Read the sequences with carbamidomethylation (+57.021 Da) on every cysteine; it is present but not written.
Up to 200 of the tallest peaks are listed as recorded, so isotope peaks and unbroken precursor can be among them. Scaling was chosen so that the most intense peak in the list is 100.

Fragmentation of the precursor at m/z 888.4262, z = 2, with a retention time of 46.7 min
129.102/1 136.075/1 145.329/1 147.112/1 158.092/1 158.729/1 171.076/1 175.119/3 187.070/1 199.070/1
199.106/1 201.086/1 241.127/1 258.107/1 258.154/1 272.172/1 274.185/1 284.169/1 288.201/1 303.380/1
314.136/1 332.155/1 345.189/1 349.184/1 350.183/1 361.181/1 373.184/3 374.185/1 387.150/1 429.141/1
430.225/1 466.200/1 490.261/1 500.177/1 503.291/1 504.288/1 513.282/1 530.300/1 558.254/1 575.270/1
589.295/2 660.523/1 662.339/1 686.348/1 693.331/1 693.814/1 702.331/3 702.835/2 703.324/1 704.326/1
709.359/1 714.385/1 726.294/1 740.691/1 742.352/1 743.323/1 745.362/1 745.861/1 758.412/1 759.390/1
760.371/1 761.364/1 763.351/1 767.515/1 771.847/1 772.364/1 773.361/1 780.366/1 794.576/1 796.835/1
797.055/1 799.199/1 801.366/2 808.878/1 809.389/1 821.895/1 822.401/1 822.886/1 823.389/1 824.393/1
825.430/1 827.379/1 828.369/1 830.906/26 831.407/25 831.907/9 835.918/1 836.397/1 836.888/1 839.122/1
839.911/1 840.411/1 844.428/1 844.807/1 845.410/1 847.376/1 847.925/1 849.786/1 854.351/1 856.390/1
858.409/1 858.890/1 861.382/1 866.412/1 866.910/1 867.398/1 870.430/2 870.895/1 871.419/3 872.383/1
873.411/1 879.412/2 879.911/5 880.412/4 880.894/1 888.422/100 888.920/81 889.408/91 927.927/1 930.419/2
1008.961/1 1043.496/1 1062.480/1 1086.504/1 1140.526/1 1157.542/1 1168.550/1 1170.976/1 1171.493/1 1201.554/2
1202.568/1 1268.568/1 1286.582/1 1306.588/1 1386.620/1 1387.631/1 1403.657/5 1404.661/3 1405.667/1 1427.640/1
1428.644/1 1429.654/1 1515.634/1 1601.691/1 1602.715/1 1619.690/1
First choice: DTRPPFTNSGQPESSR - high
PTMs: none
Elemental formula: C73H114N24O28
Calculated monoisotopic mass: 1774.8234 Da
Precursor mass error: +8.1 ppm
Explained intensity: 68%
Backbone bonds with an ion: 10 of 15
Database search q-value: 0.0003
Protein match: NHS-like protein 1 (NHSL1, Q5SYE7)
Neutral mass: 1774.838 Da
Order taken from the database: T2-R3, P5-F6, T7-N8, P12-E13
Peak labels: y1 = 175.119, y3 = 349.184, y5 = 575.270, y6 = 703.324, y7 = 760.371, y8 = 847.376, y10 = 1062.480, y12 = 1306.588, y13 = 1403.657, y13++ = 702.331, y15++ = 830.906, b3 = 373.184, b11 = 1201.554, b13 = 1427.640, b15 = 1601.691, b15++ = 801.366, y1-NH3 = 158.092, y3-NH3 = 332.155, y5-NH3 = 558.254, y7-H2O = 742.352, y7-NH3 = 743.323, y13-NH3 = 1386.620, y13-H2O++ = 693.331, y13-NH3++ = 693.814, y15-H2O++ = 821.895, y15-NH3++ = 822.401, b2-H2O = 199.070, a3 = 345.189, prec-H2O++ = 879.412, prec-NH3++ = 879.911, prec++ = 888.422, int. TR = 258.154, int. PES = 314.136, b3 isotope = 374.185, y13++ isotope = 702.835, y6 isotope = 704.326, y15++ isotope = 831.407, y15++ 2nd isotope = 831.907, prec-NH3++ isotope = 880.412, prec++ isotope = 888.920, b11 isotope = 1202.568, y13-NH3 isotope = 1387.631, y13 isotope = 1404.661, y13 2nd isotope = 1405.667, b13 isotope = 1428.644, b13 2nd isotope = 1429.654

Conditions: This sample is of Homo sapiens origin. Sample conditions: material: cells; extract: anti-Flag immunoprecipitation. Enzyme: trypsin. The spectra come from Q Exactive HF, and fragmentation was by HCD.